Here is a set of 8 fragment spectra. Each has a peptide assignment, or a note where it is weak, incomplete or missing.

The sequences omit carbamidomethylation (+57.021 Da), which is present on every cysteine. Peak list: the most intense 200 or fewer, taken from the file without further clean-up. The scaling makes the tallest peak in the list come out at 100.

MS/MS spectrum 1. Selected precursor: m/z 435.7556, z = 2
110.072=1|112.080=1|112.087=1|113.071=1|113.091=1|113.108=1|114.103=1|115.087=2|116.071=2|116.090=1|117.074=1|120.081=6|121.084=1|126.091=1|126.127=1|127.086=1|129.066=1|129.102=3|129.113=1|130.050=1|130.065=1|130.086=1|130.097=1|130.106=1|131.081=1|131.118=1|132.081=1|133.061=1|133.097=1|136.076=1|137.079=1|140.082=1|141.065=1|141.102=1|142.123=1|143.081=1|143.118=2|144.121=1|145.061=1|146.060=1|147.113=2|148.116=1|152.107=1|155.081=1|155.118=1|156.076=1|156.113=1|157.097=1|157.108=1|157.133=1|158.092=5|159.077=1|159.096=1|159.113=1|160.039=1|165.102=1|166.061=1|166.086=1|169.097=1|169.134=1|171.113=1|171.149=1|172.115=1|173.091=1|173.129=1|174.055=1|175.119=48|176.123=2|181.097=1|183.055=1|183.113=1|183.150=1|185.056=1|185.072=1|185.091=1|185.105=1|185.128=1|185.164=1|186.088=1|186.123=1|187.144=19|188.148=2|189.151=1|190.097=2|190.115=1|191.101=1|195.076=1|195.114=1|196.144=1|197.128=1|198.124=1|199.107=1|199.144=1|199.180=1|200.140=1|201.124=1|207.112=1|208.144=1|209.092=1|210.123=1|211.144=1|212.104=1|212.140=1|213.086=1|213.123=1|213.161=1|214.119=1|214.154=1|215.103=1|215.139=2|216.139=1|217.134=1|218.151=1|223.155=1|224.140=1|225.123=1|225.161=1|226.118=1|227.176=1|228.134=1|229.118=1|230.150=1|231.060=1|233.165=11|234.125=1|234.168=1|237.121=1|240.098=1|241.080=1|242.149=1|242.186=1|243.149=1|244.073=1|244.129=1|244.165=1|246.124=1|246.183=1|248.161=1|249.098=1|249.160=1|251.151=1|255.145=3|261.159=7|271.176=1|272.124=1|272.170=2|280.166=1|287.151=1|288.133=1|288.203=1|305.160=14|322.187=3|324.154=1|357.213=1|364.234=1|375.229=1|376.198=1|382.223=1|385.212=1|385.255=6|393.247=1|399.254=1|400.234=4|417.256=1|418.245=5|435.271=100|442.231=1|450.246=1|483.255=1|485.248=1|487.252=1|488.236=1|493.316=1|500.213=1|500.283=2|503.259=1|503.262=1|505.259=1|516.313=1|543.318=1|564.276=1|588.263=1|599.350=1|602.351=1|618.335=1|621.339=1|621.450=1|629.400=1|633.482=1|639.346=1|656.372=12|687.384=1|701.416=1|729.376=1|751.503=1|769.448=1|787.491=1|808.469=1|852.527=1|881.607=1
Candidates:
1. TLGVDIPR (confidence 90%)
Modifications: none
Molecular formula: C38H67N11O12
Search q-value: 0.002
Measured neutral mass: 869.497 Da
Marked peaks: 112.087 is Imm-R-NH3, 113.091 is Imm-R-NH3 isotope, 129.102 is internal GV-CO, 129.113 is Imm-R, 143.118 is internal LG-CO, 144.121 is internal LG-CO isotope, 157.097 is internal GV, 157.108 is y1-H2O, 158.092 is y1-NH3, 159.096 is y1-NH3 isotope, 171.113 is internal LG, 172.115 is internal LG isotope, 175.119 is y1, 176.123 is y1 isotope, 183.150 is internal IP-CO, 187.144 is a2, 188.148 is a2 isotope, 189.151 is a2 2nd isotope, 197.128 is b2-H2O, 201.124 is internal DI-CO, 211.144 is internal IP, 215.103 is internal VD, 215.139 is b2, 229.118 is internal DI, 244.165 is a3, 255.145 is y2-NH3, 272.124 is internal GVD, 272.170 is y2, 385.255 is y3, 483.255 is y4-NH3, 500.283 is y4, 639.346 is y6-NH3, 656.372 is y6

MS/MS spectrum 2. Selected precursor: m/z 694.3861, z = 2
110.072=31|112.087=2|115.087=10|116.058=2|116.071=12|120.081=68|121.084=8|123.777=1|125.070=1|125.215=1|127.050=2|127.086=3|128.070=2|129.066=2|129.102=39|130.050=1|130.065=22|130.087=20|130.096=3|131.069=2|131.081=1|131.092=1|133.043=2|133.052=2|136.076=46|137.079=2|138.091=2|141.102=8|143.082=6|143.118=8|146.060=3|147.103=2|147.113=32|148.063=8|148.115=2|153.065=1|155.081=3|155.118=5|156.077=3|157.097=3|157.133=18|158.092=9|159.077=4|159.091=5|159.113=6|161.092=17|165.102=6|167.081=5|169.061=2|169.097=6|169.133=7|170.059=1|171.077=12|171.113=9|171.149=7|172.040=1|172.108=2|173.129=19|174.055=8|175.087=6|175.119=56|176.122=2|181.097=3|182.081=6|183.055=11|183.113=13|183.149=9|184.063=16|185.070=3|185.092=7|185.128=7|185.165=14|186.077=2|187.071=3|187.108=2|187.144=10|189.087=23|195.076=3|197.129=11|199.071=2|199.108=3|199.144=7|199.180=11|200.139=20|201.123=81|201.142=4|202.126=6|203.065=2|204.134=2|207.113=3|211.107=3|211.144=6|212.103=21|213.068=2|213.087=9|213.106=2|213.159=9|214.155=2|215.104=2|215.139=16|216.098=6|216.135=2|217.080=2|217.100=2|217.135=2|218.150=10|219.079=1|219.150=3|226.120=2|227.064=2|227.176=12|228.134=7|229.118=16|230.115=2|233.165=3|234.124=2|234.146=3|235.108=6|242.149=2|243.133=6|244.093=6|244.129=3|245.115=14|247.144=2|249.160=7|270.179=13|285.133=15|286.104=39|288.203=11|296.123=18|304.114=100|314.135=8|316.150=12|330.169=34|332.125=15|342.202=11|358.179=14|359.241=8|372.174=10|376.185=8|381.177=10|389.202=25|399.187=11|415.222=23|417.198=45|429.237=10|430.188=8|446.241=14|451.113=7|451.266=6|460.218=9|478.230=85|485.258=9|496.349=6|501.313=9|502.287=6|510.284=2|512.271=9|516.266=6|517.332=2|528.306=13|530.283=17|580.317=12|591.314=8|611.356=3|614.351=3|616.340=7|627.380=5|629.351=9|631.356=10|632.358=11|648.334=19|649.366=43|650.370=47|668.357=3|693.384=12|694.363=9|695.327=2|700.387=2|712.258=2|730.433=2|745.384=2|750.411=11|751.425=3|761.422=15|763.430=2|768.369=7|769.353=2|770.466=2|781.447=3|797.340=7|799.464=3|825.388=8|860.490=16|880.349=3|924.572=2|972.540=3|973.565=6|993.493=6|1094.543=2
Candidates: no confident match
Measured neutral mass: 1386.758 Da

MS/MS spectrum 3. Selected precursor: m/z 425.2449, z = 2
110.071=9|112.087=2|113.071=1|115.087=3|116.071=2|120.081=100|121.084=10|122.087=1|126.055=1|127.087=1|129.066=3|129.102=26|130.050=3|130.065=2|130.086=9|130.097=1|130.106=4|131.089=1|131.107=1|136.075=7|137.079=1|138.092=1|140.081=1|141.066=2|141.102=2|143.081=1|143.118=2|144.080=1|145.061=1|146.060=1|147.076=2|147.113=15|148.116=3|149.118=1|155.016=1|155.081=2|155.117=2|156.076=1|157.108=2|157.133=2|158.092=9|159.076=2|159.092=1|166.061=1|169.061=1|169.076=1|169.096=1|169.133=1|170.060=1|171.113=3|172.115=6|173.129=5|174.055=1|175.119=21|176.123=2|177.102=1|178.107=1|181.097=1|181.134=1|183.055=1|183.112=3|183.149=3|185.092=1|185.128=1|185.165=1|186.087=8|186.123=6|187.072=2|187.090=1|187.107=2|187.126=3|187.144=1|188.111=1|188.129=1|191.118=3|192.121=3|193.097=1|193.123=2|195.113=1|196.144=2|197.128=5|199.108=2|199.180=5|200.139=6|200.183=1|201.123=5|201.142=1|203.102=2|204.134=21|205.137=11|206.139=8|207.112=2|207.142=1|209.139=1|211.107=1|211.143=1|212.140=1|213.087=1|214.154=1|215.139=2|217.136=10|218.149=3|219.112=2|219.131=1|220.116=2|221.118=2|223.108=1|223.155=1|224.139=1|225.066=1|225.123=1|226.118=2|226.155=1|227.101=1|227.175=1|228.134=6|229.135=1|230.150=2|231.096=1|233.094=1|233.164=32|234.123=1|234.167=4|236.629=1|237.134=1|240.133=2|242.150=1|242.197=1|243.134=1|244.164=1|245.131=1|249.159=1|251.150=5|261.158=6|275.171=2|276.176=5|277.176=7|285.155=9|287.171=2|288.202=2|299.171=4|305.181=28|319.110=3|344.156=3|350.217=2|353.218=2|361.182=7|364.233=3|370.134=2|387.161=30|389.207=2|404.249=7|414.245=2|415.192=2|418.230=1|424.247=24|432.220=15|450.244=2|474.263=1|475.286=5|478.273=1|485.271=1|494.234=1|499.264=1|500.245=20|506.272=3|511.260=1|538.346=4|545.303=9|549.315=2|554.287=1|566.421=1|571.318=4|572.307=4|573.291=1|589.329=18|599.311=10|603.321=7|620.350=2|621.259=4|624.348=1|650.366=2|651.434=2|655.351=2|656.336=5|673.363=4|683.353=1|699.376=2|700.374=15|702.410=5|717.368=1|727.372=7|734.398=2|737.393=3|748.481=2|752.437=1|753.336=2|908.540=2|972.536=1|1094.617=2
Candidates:
1. FLNAVTGK (confidence 99%)
Modifications: none
Molecular formula: C39H64N10O11
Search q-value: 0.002
Measured neutral mass: 848.475 Da
Marked peaks: 120.081 is Imm-F, 121.084 is Imm-F isotope, 122.087 is Imm-F 2nd isotope, 129.102 is y1-H2O, 130.086 is y1-NH3, 131.089 is y1-NH3 isotope, 147.113 is y1, 148.116 is y1 isotope, 186.123 is y2-H2O, 187.107 is y2-NH3, 188.111 is y2-NH3 isotope, 204.134 is y2, 233.164 is a2, 234.167 is a2 isotope, 261.158 is b2, 285.155 is internal NAV, 287.171 is y3-H2O, 299.171 is internal LNA, 305.181 is y3, 404.249 is y4, 475.286 is y5, 545.303 is b5, 571.318 is y6-H2O, 572.307 is y6-NH3, 589.329 is y6, 702.410 is y7

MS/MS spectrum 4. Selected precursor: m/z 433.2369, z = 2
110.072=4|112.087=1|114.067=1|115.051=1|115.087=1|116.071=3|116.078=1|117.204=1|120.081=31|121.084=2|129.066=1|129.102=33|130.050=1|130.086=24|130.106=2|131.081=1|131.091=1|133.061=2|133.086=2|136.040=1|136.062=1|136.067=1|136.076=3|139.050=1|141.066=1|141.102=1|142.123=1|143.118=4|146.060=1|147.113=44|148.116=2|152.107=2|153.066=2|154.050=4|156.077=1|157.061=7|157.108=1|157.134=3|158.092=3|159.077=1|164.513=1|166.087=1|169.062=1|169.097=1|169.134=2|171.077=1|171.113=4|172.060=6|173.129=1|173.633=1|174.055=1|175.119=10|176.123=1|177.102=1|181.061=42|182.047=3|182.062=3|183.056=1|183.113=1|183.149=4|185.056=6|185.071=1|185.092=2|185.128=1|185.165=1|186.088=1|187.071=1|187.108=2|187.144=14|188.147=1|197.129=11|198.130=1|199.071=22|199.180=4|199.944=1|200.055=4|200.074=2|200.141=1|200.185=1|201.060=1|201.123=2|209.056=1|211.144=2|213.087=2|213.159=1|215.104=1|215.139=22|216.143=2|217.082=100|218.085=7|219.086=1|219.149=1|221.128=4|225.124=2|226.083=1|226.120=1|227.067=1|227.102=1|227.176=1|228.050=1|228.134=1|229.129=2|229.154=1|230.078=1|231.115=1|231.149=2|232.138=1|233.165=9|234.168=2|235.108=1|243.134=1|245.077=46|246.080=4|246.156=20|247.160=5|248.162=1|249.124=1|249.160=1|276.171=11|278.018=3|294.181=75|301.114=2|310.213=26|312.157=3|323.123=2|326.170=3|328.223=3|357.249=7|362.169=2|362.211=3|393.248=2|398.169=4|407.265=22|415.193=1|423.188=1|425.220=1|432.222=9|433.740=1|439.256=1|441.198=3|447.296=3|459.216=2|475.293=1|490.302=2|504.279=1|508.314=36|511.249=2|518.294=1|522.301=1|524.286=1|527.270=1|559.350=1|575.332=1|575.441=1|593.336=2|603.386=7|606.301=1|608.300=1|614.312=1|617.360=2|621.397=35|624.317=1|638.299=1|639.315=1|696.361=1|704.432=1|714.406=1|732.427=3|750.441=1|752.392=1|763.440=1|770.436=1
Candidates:
1. DELTLFK (confidence 98%)
Modifications: none
Molecular formula: C40H64N8O13
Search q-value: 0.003
Measured neutral mass: 864.459 Da
Marked peaks: 120.081 is Imm-F, 121.084 is Imm-F isotope, 129.102 is y1-H2O, 130.086 is y1-NH3, 130.106 is y1-H2O isotope, 131.091 is y1-NH3 isotope, 147.113 is y1, 148.116 is y1 isotope, 187.144 is internal LT-CO, 188.147 is internal LT-CO isotope, 197.129 is internal LT-H2O, 198.130 is internal LT-H2O isotope, 215.139 is internal LT, 216.143 is internal LT isotope, 217.082 is a2, 218.085 is a2 isotope, 225.124 is internal EL-H2O, 227.067 is b2-H2O, 243.134 is internal EL, 245.077 is b2, 246.080 is b2 isotope, 276.171 is y2-H2O, 294.181 is y2, 310.213 is internal LTL-H2O, 328.223 is internal LTL, 407.265 is y3, 441.198 is b4-H2O, 475.293 is internal LTLF, 490.302 is y4-H2O, 508.314 is y4, 603.386 is y5-H2O, 621.397 is y5, 732.427 is y6-H2O, 750.441 is y6

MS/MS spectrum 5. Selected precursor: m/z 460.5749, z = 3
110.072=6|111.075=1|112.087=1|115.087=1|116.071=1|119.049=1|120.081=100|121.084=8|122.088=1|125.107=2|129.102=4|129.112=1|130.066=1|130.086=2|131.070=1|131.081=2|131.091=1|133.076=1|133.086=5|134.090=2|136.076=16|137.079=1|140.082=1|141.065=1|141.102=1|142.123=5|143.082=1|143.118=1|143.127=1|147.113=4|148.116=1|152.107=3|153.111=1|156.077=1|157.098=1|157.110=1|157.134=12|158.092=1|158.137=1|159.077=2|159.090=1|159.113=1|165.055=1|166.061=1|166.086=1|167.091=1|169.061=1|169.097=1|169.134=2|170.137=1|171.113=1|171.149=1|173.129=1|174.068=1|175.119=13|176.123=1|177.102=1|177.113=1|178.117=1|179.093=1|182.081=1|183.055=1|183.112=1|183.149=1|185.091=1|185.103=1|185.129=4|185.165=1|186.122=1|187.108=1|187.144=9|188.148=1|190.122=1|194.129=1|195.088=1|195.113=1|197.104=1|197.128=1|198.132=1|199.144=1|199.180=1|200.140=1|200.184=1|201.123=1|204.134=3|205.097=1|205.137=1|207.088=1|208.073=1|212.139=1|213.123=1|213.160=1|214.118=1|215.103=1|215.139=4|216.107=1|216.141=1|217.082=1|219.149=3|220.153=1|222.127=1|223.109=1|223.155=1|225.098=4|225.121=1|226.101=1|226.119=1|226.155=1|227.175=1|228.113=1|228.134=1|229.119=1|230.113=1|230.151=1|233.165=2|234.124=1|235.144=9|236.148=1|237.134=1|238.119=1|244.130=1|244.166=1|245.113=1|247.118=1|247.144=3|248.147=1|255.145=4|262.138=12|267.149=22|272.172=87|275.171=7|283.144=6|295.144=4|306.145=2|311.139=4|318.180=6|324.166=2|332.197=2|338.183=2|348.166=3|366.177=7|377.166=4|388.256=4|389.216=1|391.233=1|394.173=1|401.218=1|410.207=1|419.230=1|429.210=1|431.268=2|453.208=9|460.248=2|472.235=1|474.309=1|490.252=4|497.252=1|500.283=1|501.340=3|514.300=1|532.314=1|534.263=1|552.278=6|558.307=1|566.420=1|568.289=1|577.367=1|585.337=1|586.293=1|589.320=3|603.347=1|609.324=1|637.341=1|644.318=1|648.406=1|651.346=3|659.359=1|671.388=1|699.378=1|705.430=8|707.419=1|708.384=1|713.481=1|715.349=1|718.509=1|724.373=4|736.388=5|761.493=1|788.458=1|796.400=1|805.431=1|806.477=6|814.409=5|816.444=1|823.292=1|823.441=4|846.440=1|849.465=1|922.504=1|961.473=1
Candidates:
1. FFYVVSHLDPR (confidence 95%)
Modifications: none
Molecular formula: C67H94N16O16
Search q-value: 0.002
Measured neutral mass: 1378.703 Da
Marked peaks: 110.072 is Imm-H, 111.075 is Imm-H isotope, 112.087 is Imm-R-NH3, 120.081 is Imm-F, 121.084 is Imm-F isotope, 122.088 is Imm-F 2nd isotope, 129.112 is Imm-R, 136.076 is Imm-Y, 137.079 is Imm-Y isotope, 157.110 is y1-H2O, 158.092 is y1-NH3, 159.113 is internal VS-CO, 169.097 is internal VS-H2O, 171.149 is internal VV-CO, 175.119 is y1, 176.123 is y1 isotope, 187.108 is internal VS, 197.104 is internal SH-CO, 199.144 is internal VV, 201.123 is internal LD-CO, 207.088 is internal SH-H2O, 225.098 is internal SH, 226.101 is internal SH isotope, 229.119 is internal LD, 255.145 is y2-NH3, 267.149 is a2, 272.172 is y2, 283.144 is internal FY-CO, 295.144 is b2, 311.139 is internal FY, 324.166 is internal VSH, 338.183 is internal SHL, 366.177 is internal HLD, 410.207 is internal FYV, 453.208 is internal SHLD, 500.283 is y4, 637.341 is y5, 724.373 is y6, 805.431 is y7-H2O, 823.441 is y7, 922.504 is y8

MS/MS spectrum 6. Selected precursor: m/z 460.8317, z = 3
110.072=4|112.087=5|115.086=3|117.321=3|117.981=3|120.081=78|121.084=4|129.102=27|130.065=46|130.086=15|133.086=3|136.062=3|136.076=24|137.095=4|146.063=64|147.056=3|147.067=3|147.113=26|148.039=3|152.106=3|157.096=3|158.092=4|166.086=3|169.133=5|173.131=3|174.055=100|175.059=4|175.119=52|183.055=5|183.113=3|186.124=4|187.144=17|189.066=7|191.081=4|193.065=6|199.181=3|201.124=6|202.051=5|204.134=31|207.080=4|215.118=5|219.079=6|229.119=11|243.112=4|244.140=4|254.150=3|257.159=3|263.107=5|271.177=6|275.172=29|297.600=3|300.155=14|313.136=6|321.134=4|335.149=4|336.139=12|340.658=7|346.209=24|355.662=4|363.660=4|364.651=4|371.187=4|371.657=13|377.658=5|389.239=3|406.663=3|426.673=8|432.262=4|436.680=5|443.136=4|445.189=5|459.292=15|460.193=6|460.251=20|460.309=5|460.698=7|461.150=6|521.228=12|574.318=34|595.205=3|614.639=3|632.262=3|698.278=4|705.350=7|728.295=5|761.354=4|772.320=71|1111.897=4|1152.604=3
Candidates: unassigned
Measured neutral mass: 1379.473 Da

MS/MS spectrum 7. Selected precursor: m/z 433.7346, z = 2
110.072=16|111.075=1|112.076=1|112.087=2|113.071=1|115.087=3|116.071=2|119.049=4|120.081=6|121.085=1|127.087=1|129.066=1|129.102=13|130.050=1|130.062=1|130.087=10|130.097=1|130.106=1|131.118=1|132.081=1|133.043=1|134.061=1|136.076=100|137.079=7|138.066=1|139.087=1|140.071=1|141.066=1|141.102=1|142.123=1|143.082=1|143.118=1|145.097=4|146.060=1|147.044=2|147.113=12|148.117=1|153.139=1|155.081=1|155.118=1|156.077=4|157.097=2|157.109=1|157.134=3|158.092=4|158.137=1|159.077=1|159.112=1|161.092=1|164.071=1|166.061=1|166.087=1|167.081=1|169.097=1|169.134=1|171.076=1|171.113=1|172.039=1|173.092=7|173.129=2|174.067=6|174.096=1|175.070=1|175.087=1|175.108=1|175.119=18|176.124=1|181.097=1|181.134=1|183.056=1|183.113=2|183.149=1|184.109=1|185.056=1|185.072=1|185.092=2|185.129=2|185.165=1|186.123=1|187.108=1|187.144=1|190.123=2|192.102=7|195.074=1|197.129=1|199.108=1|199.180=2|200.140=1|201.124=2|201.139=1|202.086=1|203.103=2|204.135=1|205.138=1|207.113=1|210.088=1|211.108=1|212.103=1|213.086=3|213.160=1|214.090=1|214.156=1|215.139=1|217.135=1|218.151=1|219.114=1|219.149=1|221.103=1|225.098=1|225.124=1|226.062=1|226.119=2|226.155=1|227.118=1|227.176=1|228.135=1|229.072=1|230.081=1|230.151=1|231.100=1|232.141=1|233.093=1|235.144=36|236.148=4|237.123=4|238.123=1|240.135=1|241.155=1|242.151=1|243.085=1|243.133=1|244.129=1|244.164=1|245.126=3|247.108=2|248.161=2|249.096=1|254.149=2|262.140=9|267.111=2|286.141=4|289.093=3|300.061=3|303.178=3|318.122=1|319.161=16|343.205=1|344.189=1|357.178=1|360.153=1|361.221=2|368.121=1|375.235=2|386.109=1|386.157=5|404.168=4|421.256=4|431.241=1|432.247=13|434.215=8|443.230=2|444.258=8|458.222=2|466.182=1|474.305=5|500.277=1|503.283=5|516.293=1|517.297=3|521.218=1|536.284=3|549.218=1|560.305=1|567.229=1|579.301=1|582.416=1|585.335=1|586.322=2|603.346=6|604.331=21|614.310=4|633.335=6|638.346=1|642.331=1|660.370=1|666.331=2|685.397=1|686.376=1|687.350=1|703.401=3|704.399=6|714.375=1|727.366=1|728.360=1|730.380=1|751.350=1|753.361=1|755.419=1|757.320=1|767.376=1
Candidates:
1. YVTALGDK (confidence 90%)
Modifications: none
Molecular formula: C39H63N9O13
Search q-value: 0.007
Measured neutral mass: 865.455 Da
Marked peaks: 129.102 is y1-H2O, 130.087 is y1-NH3, 136.076 is Imm-Y, 137.079 is Imm-Y isotope, 143.118 is internal LG-CO, 145.097 is internal TA-CO, 147.113 is y1, 148.117 is y1 isotope, 155.081 is internal TA-H2O, 157.134 is internal AL-CO, 158.137 is internal AL-CO isotope, 171.113 is internal LG, 173.092 is internal TA, 173.129 is internal VT-CO, 174.096 is internal TA isotope, 183.113 is internal VT-H2O, 185.129 is internal AL, 201.124 is internal VT, 235.144 is a2, 236.148 is a2 isotope, 242.151 is internal ALG, 244.129 is y2-H2O, 245.126 is b2-H2O, 262.140 is y2, 286.141 is internal LGD, 319.161 is y3, 357.178 is internal ALGD, 503.283 is y5, 586.322 is y6-H2O, 604.331 is y6, 686.376 is y7-NH3, 703.401 is y7

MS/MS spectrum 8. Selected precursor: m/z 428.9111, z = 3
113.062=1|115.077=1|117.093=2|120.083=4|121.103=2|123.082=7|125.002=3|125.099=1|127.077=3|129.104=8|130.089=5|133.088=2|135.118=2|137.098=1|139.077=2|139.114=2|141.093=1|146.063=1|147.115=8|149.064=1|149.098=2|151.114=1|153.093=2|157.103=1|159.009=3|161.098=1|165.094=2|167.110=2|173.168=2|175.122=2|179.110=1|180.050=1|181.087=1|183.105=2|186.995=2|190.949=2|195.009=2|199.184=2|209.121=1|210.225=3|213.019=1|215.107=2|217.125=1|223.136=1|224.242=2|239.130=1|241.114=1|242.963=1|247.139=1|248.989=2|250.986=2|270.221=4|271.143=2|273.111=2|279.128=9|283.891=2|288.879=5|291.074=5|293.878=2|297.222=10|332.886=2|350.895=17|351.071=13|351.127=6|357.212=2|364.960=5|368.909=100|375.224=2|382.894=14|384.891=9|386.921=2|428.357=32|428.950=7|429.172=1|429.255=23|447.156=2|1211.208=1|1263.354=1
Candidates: unidentified
Measured neutral mass: 1283.711 Da

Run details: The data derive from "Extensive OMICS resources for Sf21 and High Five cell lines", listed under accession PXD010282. The study's record names Spodoptera frugiperda and Trichoplusia ni. The sample was digested using trypsin. Processing: isotope clusters collapsed and converted to charge 1; other peaks left as measured.